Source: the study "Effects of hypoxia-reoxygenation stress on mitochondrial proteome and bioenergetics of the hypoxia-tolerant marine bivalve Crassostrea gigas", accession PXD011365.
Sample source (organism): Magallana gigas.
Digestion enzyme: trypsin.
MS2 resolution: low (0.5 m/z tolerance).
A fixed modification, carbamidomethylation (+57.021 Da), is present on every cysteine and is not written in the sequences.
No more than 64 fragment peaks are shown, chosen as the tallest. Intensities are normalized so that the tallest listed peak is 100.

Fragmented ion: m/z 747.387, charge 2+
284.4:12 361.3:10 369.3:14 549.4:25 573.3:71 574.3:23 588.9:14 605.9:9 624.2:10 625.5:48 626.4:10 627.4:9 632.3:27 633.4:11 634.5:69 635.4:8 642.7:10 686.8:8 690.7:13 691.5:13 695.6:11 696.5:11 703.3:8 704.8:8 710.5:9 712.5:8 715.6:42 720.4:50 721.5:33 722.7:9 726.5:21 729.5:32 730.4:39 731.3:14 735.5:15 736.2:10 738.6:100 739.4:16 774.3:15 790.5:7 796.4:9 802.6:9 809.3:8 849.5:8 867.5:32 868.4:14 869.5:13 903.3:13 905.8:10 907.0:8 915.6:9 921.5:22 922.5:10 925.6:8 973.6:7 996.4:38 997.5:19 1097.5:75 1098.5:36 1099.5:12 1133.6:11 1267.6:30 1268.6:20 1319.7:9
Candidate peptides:
- LIGLTEM[+15.9949]FPDSVR	99%
Modifications: oxidation on M7
Calculated mass: 1492.7596 Da
Share of listed intensity explained: 55%
Precursor neutral mass: 1492.759 Da
Ion assignments: 361.3 y3 | 573.3 y5 | 720.4 y6 | 867.5 y7 | 996.4 y8 | 1097.5 y9 | 549.4 y9^2+ | 605.9 y10^2+ | 1267.6 y11 | 634.5 y11^2+ | 774.3 b7 | 921.5 b8 | 1133.6 b10 | 1319.7 b12 | 703.3 y6-17 | 369.3 a4 | 738.6 parent-18^2+ | 574.3 y5 isotope | 868.4 y7 isotope | 922.5 b8 isotope | 997.5 y8 isotope | 1098.5 y9 isotope | 1268.6 y11 isotope